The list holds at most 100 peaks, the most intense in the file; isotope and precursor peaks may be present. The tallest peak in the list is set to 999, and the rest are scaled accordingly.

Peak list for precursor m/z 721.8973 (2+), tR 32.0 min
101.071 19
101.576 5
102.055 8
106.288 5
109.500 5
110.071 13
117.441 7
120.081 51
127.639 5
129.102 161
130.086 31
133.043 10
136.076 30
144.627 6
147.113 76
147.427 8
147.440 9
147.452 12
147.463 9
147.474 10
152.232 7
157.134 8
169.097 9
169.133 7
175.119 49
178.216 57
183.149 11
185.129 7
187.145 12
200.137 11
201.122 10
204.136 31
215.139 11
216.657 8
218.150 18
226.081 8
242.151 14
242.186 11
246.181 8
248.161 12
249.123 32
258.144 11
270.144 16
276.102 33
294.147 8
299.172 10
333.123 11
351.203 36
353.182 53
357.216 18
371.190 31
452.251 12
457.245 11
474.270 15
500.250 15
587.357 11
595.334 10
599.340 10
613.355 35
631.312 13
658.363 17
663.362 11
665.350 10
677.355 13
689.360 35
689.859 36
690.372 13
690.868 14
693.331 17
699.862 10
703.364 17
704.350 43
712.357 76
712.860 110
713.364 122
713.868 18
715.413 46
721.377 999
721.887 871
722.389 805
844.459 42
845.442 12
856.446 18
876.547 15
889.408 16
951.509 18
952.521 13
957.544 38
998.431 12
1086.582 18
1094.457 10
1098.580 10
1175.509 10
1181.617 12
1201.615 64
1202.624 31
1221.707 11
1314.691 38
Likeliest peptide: KLDELEGALQQAK
Probability correct: 99%
Other contenders: -
Molecular formula: C62H107N17O22; Share of listed intensity explained: 16%; Bond coverage: 10 of 12; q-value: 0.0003; Neutral mass: 1441.780 Da; Termini: one end was not made by the enzyme; Residues whose order the peaks leave open: G7-A8
Ion assignments: 101.071 [immonium Q]; 102.055 [immonium E]; 129.102 [y1-H2O]; 130.086 [y1-NH3]; 147.113 [y1]; 200.137 [y2-H2O]; 201.122 [y2-NH3]; 218.150 [y2]; 242.151 [int(GAL)]; 242.186 [b2]; 357.216 [b3]; 371.190 [int(LEGA)]; 457.245 [y4-NH3]; 474.270 [y4]; 587.357 [y5]; 599.340 [b5]; 715.413 [y7]; 844.459 [y8]; 856.446 [b8]; 951.509 [b9-H2O]; 952.521 [b9-H2O iso1]; 957.544 [y9]; 1086.582 [y10]; 1201.615 [y11]; 1202.624 [y11 iso1]; 1314.691 [y12]

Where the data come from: Acquired on Orbitrap Fusion ETD with HCD. Material: synthetic peptides.